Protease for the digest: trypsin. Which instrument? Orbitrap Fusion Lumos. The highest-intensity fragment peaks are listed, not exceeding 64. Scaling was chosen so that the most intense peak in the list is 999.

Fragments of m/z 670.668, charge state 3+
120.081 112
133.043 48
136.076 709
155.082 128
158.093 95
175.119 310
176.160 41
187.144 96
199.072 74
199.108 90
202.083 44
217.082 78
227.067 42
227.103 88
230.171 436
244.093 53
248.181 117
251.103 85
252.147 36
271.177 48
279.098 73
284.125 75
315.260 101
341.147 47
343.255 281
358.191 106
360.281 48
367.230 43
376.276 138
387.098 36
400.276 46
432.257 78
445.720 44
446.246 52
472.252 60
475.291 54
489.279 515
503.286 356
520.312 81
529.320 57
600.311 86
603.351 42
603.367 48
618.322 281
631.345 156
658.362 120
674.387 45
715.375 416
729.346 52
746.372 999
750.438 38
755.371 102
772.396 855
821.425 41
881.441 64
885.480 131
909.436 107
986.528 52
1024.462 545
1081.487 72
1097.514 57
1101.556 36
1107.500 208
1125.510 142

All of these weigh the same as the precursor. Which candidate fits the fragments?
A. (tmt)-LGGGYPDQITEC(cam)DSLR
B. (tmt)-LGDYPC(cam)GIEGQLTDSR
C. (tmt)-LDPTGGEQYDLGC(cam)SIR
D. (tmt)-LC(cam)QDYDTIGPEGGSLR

Option D: (tmt)-LC(cam)QDYDTIGPEGGSLR. Matched b and y fragment ions: 3 for A, 3 for B, 2 for C and 17 for D.

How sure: 0.99
Annotated peaks:
746.372 b4
772.396 y8
136.076 immonium Y
1024.462 b6
489.279 y5
230.171 cleaved tag
715.375 y7
503.286 b2
175.119 y1
618.322 y6
343.255 b1
1107.500 b7-H2O
631.345 b3
1125.510 b7
885.480 y9
155.082 internal-GP
909.436 b5
358.191 y7²⁺
755.371 y8-NH3
315.260 a1
158.093 y1-NH3
199.108 internal-PE-CO
227.103 internal-PE
600.311 y6-H2O
251.103 internal-DY-CO
217.082 internal-DT
432.257 y4
284.125 internal-GPE
199.072 internal-DT-H2O
279.098 internal-DY
881.441 a5
472.252 y5-NH3
1097.514 a7
475.291 a2
244.093 internal-QD
986.528 y10
729.346 b4-NH3
133.043 immonium C(cam)
271.177 y2-NH3
341.147 internal-GPEG
202.083 internal-GGS
603.351 a3
1101.556 y11